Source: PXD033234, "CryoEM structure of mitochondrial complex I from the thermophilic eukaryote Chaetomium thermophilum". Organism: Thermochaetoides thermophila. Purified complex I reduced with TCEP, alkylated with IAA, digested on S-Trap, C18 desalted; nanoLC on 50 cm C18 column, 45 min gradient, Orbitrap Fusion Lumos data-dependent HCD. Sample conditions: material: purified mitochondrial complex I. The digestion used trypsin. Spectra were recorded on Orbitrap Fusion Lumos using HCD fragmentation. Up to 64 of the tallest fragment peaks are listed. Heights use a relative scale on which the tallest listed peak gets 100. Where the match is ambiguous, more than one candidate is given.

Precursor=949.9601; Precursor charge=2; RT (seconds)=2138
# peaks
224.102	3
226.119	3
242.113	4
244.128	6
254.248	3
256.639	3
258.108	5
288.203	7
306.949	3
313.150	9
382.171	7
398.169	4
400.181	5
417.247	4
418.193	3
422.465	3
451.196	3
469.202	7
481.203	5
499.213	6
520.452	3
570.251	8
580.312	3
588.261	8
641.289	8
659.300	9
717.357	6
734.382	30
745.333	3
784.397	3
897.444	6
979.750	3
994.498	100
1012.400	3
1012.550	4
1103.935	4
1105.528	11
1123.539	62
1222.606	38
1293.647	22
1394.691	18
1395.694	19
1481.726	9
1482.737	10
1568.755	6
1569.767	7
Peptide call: AATSSSTAVEPYPGYELR, 99%
Chemical formula: C83H127N21O30; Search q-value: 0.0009; Measured neutral mass: 1897.906 Da; Cleavage: one end was not made by the enzyme; Residues the ladder does not order: A1-T3, P13-G14, L17-R18
Peak assignments: 994.498 = y8+ | 1123.539 = y9+ | 1222.606 = y10+ | 734.382 = y6+ | 1293.647 = y11+ | 1395.694 = y12+ isotope | 1394.691 = y12+ | 1105.528 = y9-H2O+ | 1482.737 = y13+ isotope | 313.150 = b4-H2O+ | 659.300 = b8-H2O+ | 1481.726 = y13+ | 588.261 = b7-H2O+ | 1569.767 = y14+ isotope | 288.203 = y2+ | 1568.755 = y14+ | 244.128 = b3+ | 717.357 = y6-NH3+ | 897.444 = y7+ | 400.181 = b5-H2O+ | 417.247 = y3+ | 418.193 = b5+ | 226.119 = b3-H2O+ | 580.312 = y4+